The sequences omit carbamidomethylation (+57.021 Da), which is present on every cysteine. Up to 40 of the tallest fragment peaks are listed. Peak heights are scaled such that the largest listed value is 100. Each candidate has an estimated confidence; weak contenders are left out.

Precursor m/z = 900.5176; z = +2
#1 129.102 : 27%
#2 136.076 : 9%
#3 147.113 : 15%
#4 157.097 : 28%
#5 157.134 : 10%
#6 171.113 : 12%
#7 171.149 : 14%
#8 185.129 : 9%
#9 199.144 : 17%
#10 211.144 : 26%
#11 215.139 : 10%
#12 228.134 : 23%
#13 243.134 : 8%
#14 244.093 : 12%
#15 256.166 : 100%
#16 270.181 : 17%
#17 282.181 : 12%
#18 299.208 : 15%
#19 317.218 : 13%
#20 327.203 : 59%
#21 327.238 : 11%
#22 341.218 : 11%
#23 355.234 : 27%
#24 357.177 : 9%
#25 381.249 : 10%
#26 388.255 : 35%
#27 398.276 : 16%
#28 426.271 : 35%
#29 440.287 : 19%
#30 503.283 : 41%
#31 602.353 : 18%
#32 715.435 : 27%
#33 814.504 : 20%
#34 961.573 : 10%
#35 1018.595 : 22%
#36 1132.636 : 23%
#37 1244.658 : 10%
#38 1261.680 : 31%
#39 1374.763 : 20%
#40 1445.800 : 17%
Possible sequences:
  GVVVAIENGFVLVDAGLK, probability 0.99
Mods: none | Chemical formula: C83H138N20O24 | Matched intensity: 80% | Protein match: 30S ribosomal protein S1 (rpsA, B6EIY0) | Stretches of unproven order: G1-V2, G16-L17
Peak identities: a2 at 129.102, y1 at 147.113, b2 at 157.097, int. AI-CO at 157.134, int. VA at 171.113, int. VV-CO at 171.149, int. AI at 185.129, int. VV at 199.144, int. IE-CO at 215.139, int. IE at 243.134, int. EN at 244.093, b3 at 256.166, int. VVA at 270.181, y3-H2O at 299.208, y3 at 317.218, a4 at 327.238, b4 at 355.234, int. IEN at 357.177, y4 at 388.255, a5 at 398.276, b5 at 426.271, y5 at 503.283, y6 at 602.353, y7 at 715.435, y8 at 814.504, y9 at 961.573, y10 at 1018.595, y11 at 1132.636, y12-NH3 at 1244.658, y12 at 1261.680, y13 at 1374.763, y14 at 1445.800

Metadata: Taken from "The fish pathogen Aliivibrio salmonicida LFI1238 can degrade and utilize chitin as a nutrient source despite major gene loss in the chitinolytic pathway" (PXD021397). The sample was obtained from Aliivibrio salmonicida LFI1238. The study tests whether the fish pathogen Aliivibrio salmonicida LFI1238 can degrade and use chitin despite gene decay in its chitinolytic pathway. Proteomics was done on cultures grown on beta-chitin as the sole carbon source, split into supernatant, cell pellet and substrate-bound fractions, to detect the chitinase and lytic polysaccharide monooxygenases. The sample: strain: LFI1238; medium: minimal medium with 1% beta-chitin as sole carbon source; time: mid-exponential phase. The proteins had been digested by trypsin. How were the spectra acquired? On Q Exactive, using HCD.